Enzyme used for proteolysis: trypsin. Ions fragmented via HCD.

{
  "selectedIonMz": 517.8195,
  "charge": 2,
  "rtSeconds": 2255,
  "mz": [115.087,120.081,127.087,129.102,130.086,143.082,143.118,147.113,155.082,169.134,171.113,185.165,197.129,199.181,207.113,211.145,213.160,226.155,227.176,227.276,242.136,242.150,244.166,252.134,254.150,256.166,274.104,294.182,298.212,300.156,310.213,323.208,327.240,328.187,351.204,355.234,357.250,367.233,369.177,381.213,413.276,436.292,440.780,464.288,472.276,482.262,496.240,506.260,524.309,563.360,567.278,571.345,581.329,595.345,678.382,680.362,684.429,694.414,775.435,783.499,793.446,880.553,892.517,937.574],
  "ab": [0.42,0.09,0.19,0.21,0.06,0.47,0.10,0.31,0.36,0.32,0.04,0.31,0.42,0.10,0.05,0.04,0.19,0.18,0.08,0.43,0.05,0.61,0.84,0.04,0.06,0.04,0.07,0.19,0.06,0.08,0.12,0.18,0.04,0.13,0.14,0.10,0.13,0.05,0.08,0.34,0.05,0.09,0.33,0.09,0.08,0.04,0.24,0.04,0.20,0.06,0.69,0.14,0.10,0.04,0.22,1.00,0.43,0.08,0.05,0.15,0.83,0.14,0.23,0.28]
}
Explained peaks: 147.113 (y1 +K), 244.166 (y2 +P), 357.250 (y3 +I), 472.276 (y4 +D), 571.345 (y5 +V), 684.429 (y6 +L), 783.499 (y7 +V), 880.553 (y8 +P), 440.780 (y8^2), 937.574 (y9 +G), 155.082 (b2 +PG), 252.134 (b3 +P), 351.204 (b4 +V), 464.288 (b5 +L), 563.360 (b6 +V), 678.382 (b7 +D), 129.102 (y1-H2O), 130.086 (y1-NH3), 226.155 (y2-H2O), 127.087 (a2), 323.208 (a4), 436.292 (a5), 254.150 (int(GPV)), 310.213 (int(PVL)), 328.187 (int(LVD)), 367.233 (int(GPVL)), 524.309 (int(PVLVD))
Matches:
- PGPVLVDIPK, 0.99
Chemical formula: C49H83N11O13 | Calculated mass: 1033.6172 Da | Precursor mass error: +7.0 ppm | Intensity explained: 39% | Backbone bonds with an ion: 9 of 9 | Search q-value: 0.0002 | Precursor neutral mass: 1033.624 Da | Order not fixed by the main ion series: none